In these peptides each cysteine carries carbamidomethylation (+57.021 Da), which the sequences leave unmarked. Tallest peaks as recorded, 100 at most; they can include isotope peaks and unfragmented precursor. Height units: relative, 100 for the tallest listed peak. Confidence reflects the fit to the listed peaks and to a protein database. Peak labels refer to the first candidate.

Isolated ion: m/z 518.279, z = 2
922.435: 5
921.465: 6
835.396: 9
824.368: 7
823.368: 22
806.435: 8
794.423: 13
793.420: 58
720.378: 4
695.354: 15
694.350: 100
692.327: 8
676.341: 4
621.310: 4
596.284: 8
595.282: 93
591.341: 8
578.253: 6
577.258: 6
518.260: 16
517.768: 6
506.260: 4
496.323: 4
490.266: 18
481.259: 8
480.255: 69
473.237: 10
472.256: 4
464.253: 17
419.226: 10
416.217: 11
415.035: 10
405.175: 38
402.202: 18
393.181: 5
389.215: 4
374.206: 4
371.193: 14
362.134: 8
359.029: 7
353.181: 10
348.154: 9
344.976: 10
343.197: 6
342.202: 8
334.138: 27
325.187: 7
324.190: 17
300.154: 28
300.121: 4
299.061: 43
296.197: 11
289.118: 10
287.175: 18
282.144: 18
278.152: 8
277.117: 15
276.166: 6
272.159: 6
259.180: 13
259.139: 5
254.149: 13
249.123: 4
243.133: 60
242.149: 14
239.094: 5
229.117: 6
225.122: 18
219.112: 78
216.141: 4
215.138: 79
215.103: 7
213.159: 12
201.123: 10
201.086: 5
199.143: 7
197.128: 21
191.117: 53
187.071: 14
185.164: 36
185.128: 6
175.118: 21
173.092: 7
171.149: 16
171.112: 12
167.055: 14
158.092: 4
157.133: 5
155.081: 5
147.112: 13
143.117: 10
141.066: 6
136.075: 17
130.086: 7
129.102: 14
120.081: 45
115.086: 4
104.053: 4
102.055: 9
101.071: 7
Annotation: y(1) 175.118; y(2) 276.166; y(4) 480.255; y(5) 595.282; y(6) 694.350; y(7) 793.420; b(2) 243.133; b(3) 342.202; y(1)-NH3 158.092; y(2)-NH3 259.139; y(5)-NH3 578.253; y(6)-H2O 676.341; b(2)-H2O 225.122; b(3)-H2O 324.190; a(1) 102.055; a(2) 215.138; int(VVDG) 371.193; immonium F 120.081; a(2) iso1 216.141; y(4) iso1 481.259; y(5) iso1 596.284; y(6) iso1 695.354; y(7) iso1 794.423
Candidates:
* ELVVDGFTR (almost certain)
Modified residues: none
Elemental formula: C46H74N12O15
Intensity explained: 41%
Cleavages seen: 6 of 8
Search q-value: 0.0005
Residues the ladder does not order: E1-L2, G6-F7

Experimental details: The sample material stems from Marchantia polymorpha. Experimental condition: run type: fraction series; material: thallus with rhizoids; pooled conditions: Tak-1, Tak-2, Mpfer-1, Mpmri-1; extract: strong cation exchange fractionation; fraction: SCX fraction 5. Protein cleavage by trypsin. MS instrument: Q Exactive Plus | fragmentation: HCD.